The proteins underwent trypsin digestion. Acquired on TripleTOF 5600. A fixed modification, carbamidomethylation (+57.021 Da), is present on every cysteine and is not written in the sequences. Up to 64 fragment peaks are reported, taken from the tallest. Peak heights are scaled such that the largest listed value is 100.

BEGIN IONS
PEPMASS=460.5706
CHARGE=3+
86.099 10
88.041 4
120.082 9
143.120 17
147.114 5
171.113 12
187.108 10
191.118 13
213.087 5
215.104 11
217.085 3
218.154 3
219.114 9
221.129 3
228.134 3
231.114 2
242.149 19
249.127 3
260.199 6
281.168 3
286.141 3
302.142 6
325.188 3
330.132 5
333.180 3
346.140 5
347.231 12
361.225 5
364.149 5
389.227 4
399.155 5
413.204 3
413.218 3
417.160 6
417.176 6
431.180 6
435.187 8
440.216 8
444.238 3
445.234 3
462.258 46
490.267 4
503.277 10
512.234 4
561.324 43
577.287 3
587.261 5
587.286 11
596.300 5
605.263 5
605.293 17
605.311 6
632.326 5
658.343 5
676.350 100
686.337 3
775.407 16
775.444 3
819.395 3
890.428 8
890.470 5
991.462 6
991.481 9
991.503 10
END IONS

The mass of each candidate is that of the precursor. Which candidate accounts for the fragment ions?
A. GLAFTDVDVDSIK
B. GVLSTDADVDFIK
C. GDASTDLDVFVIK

A fits best.

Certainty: 0.99
Peaks accounted for: 86.099: L/I immonium, 88.041: D immonium, 120.082: F immonium, 143.120: a2, 147.114: y1, 171.113: b2, 187.108: internal DV-CO, 191.118: internal AF-CO, 215.104: internal DV, 217.085: internal TD, 219.114: internal AF, 221.129: internal FT-CO, 231.114: internal FT-H2O, 242.149: b3, 249.127: internal FT, 260.199: y2, 281.168: y5++, 330.132: internal DVD, 346.140: internal FTD-H2O, 347.231: y3, 364.149: internal FTD, 431.180: internal TDVD, 435.187: internal AFTD, 444.238: y4-H2O, 445.234: y4-NH3, 462.258: y4, 490.267: b5, 561.324: y5, 587.286: b6-H2O, 596.300: y11-H2O++, 605.293: b6, 605.311: y11++, 658.343: y6-H2O, 676.350: y6, 686.337: b7-H2O, 775.407: y7, 819.395: b8, 991.503: y9